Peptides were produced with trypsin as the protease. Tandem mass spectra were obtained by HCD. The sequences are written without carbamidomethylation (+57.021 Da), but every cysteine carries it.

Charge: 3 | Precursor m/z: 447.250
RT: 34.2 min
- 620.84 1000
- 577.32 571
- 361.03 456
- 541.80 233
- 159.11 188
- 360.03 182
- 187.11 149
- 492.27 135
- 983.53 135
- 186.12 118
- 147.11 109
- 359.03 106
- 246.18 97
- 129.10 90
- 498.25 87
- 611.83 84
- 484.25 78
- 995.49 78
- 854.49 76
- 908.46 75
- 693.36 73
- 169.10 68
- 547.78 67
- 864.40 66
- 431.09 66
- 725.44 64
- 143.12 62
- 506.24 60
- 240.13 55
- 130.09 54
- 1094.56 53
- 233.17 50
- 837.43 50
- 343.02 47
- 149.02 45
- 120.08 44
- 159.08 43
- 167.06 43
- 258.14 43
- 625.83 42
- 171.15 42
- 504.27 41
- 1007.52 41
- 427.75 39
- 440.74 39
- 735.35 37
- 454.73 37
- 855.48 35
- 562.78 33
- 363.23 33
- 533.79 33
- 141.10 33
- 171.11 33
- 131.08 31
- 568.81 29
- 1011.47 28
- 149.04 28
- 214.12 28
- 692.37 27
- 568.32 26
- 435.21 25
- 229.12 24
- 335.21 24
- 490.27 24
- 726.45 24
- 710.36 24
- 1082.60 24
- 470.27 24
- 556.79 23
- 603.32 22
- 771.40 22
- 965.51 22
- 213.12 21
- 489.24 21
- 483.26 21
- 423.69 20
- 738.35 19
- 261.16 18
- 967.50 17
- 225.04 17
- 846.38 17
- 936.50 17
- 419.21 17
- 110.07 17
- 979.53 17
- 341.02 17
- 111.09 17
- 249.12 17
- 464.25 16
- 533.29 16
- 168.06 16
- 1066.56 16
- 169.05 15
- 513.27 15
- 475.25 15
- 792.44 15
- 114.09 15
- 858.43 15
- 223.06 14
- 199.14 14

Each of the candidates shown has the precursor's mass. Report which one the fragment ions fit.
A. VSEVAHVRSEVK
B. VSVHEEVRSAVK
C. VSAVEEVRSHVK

The answer is C, VSAVEEVRSHVK.

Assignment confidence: 0.99
Peak labels: 110.07 is imm(H), 129.10 is y1-H2O, 130.09 is y1-NH3, 131.08 is int. SA-CO, 143.12 is int. AV-CO, 147.11 is y1, 159.08 is int. SA, 159.11 is a2, 169.10 is b2-H2O, 171.11 is int. AV, 187.11 is b2, 229.12 is int. VE, 240.13 is b3-H2O, 246.18 is y2, 258.14 is b3, 363.23 is y6 2+, 427.75 is y7 2+, 470.27 is y4, 483.26 is y8-H2O 2+, 492.27 is y8 2+, 533.29 is y9-NH3 2+, 541.80 is y9 2+, 547.78 is b10 2+, 568.32 is y10-H2O 2+, 568.81 is y10-NH3 2+, 577.32 is y10 2+, 611.83 is y11-H2O 2+, 620.84 is y11 2+, 725.44 is y6, 854.49 is y7, 965.51 is y8-H2O, 983.53 is y8, 1066.56 is a10, 1082.60 is y9, 1094.56 is b10